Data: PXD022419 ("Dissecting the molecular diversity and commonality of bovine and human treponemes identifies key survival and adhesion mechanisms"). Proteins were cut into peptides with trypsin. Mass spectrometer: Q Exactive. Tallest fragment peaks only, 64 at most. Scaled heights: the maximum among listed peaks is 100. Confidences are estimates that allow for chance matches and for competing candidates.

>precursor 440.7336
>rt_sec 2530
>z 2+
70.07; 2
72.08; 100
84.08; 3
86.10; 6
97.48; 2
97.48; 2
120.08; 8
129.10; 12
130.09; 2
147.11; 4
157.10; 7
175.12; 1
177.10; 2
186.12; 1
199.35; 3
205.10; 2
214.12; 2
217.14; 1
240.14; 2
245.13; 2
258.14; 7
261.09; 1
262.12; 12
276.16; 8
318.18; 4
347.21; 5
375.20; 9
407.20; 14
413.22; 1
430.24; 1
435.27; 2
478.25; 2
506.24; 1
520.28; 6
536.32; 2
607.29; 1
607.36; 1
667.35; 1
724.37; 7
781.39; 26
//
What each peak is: 147.11 -> y1 +K; 276.16 -> y2 +E; 407.20 -> y3 +M; 520.28 -> y4 +L; 667.35 -> y5 +F; 724.37 -> y6 +G; 781.39 -> y7 +G; 157.10 -> b2 +VG; 214.12 -> b3 +G; 130.09 -> y1-NH3; 258.14 -> y2-H2O; 129.10 -> a2; 186.12 -> a3; 177.10 -> internal GF-CO; 205.10 -> internal GF; 217.14 -> internal LM-CO; 245.13 -> internal LM; 261.09 -> internal ME; 262.12 -> internal GGF; 318.18 -> internal GFL; 375.20 -> internal GGFL; 72.08 -> V immonium; 84.08 -> K-NH3 immonium; 86.10 -> L/I immonium; 120.08 -> F immonium
Rank 1: VGGFLMEK
Assignment confidence: firm
Modified residues: none | Formula: C40H65N9O11S | Mass error: +0.3 ppm | Intensity explained: 89% | Backbone bonds with an ion: 7 of 7 | Precursor neutral mass: 879.453 Da | Stretches of unproven order: none